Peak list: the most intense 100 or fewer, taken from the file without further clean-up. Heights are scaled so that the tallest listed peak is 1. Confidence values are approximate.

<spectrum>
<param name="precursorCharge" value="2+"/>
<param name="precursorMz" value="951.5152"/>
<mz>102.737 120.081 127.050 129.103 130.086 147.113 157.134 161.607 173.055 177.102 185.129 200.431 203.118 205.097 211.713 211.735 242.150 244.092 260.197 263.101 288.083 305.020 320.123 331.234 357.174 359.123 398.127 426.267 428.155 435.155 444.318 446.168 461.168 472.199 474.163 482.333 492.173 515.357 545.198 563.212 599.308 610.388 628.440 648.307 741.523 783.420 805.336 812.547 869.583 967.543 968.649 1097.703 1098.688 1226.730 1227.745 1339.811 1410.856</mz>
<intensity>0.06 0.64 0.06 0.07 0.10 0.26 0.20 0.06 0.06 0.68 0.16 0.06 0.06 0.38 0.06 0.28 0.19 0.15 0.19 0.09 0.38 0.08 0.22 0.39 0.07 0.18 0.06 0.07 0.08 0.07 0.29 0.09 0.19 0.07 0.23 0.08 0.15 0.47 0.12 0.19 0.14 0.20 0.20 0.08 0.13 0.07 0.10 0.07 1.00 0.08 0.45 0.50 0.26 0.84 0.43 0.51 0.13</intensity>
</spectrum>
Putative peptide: GFDGDALEEVGAIIALALK, 0.99
Modifications: none
Molecular formula: C86H140N20O28
Error: +0.7 ppm
Cleavages seen: 15 of 18
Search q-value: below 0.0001
Organism: Bacillus subtilis
Observed mass: 1901.016 Da
Order taken from the database: G1-F2, G4-D5, G11-A12
Identified fragments: 120.081 -> F immonium; 129.103 -> y1-H2O; 130.086 -> y1-NH3; 147.113 -> y1; 157.134 -> internal-AL-CO; 173.055 -> internal-DG; 177.102 -> a2; 185.129 -> internal-AL; 205.097 -> b2; 242.150 -> internal-GAI; 244.092 -> internal-GDA; 260.197 -> y2; 263.101 -> internal-FD; 288.083 -> internal-DGD; 320.123 -> b3; 331.234 -> y3; 357.174 -> internal-GDAL; 444.318 -> y4; 474.163 -> b5-H2O; 492.173 -> b5; 515.357 -> y5; 545.198 -> b6-H2O; 563.212 -> b6; 628.440 -> y6; 741.523 -> y7; 805.336 -> b8; 869.583 -> y9; 968.649 -> y10; 1097.703 -> y11; 1226.730 -> y12; 1339.811 -> y13; 1410.856 -> y14

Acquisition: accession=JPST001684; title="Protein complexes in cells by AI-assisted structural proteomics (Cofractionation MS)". Source species: Bacillus subtilis subsp. subtilis str. 168. Experimental condition: strain: 168. Proteolytic enzyme: trypsin. Tandem mass spectra were obtained on Q Exactive.